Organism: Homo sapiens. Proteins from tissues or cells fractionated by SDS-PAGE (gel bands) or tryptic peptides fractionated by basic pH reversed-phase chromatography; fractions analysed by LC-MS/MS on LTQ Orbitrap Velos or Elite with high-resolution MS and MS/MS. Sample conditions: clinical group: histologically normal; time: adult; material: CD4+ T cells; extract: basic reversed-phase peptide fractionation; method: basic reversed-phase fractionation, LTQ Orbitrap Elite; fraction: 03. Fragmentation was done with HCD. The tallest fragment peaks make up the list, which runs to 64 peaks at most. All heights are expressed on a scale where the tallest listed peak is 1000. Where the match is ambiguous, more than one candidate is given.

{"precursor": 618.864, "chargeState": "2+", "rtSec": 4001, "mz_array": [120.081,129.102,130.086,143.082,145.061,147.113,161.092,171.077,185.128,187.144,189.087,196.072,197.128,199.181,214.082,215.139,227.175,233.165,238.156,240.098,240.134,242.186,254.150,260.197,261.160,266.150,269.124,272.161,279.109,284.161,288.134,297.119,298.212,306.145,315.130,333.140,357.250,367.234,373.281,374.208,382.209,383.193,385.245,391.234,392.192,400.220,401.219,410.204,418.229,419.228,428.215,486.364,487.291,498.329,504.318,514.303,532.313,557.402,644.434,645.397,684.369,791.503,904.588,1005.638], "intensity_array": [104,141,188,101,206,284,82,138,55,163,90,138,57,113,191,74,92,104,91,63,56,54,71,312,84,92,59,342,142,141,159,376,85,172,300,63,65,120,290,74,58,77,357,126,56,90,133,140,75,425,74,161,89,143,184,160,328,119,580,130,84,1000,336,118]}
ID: GSSTLFSALLIK
P(correct): 99%
Explained intensity: 68%
Species: Homo sapiens
Observed mass: 1235.713 Da
Order not shown by the fragments: G1-S2
Fragment assignments: 120.08 [imm. F], 129.10 [y1-H2O], 130.09 [y1-NH3], 145.06 [b2], 147.11 [y1], 161.09 [int(ST-CO)], 171.08 [int(ST-H2O)], 185.13 [int(AL)], 187.14 [int(TL-CO)], 189.09 [int(ST)], 197.13 [int(TL-H2O)], 199.18 [int(LL-CO)], 214.08 [b3-H2O], 215.14 [int(TL)], 227.18 [int(LL)], 233.17 [int(LF-CO)], 242.19 [y2-H2O], 254.15 [int(SAL-H2O)], 260.20 [y2], 261.16 [int(LF)], 272.16 [int(SAL)], 288.13 [int(FSA-H2O)], 298.21 [int(ALL)], 306.15 [int(FSA)], 315.13 [b4-H2O], 333.14 [b4], 373.28 [y3], 385.25 [int(SALL)], 419.23 [int(LFSA)], 428.22 [b5-H2O], 486.36 [y4], 557.40 [y5], 644.43 [y6], 791.50 [y7], 904.59 [y8], 1005.64 [y9]